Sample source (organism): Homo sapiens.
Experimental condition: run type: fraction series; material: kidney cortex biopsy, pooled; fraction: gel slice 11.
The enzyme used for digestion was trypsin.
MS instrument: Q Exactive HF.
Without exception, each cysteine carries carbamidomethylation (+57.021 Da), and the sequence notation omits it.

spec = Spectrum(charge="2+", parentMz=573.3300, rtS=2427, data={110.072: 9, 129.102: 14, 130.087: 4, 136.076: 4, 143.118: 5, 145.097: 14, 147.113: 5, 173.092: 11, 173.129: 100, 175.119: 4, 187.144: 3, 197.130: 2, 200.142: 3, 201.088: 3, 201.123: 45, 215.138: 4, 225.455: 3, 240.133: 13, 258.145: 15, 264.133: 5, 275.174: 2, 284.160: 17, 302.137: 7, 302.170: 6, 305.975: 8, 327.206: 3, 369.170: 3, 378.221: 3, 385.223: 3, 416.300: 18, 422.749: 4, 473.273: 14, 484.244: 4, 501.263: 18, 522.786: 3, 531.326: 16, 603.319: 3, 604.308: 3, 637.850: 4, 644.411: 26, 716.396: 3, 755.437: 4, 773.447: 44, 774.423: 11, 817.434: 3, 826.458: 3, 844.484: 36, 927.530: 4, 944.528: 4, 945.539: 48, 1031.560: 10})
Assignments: y1-H2O 129.102 | y1-NH3 130.087 | int TA-CO 145.097 | y1 147.113 | int TA 173.092 | a2 173.129 | int LT-CO 187.144 | int LT-H2O 197.130 | int AE 201.088 | b2 201.123 | int LT 215.138 | b3-H2O 284.160 | int TAE 302.137 | b3 302.170 | y6-H2O 2+ 378.221 | int IDR 385.223 | y3 416.300 | y7 2+ 422.749 | y8 2+ 473.273 | b5-H2O 484.244 | y4 531.326 | y5 644.411 | y6-H2O 755.437 | y6 773.447 | y7 844.484 | y8-H2O 927.530 | y8 945.539
Interpretation: SLTAEIDRLK
ID confidence: 0.99
Molecular formula: C49H88N14O17 | Calculated monoisotopic mass: 1144.6452 Da | Cleavages seen: 7 of 9 | Protein's organism: Homo sapiens | Precursor neutral mass: 1144.645 Da